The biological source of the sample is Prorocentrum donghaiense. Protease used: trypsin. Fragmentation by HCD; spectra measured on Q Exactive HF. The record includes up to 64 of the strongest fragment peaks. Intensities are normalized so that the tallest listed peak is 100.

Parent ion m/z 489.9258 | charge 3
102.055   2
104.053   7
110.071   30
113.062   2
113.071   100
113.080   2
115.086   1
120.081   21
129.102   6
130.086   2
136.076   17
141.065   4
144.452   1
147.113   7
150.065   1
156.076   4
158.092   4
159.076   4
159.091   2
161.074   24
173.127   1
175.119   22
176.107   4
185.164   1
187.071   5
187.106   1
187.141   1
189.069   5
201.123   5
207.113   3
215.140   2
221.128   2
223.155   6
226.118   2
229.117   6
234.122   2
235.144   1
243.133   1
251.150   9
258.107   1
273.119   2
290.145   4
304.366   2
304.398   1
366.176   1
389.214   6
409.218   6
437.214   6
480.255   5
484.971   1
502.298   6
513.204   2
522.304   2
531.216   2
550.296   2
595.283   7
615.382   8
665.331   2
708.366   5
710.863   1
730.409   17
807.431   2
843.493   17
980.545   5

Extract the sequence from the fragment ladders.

The precursor sits at m/z 489.9258 with charge 3+, so the neutral mass is 1466.756 Da.

Starting from water plus a proton (19.018), the y series reads from the C-terminus:
y1 175.119: +156.101 = R
y2 290.145: +115.026 = D
y3 389.214: +99.069 = V
y4 502.298: +113.084 = L/I
y5 615.382: +113.084 = L/I
y6 730.409: +115.027 = D
y7 843.493: +113.084 = L/I
y8 980.545: +137.052 = H
Mass difference, last y ion to MH+: 487.22 = a gap of unknown composition

These steps get as far as (487.22 Da)HLDLLVDR, leaving the gaps open. L is written for L/I.

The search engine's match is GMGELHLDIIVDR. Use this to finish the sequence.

- GMGEL: calculated 487.210, observed 487.22
Whole peptide: calculated 1466.755 Da, measured 1466.756.

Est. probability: 99%
Fragment ions: 175.119 y1+; 290.145 y2+; 389.214 y3+; 502.298 y4+; 615.382 y5+; 730.409 y6+; 843.493 y7+; 980.545 y8+; 189.069 b2+; 158.092 y1-NH3+; 273.119 y2-NH3+; 161.074 a2+; 366.176 int(HLD); 437.214 int(GELH); 102.055 imm(E); 104.053 imm(M); 110.071 imm(H)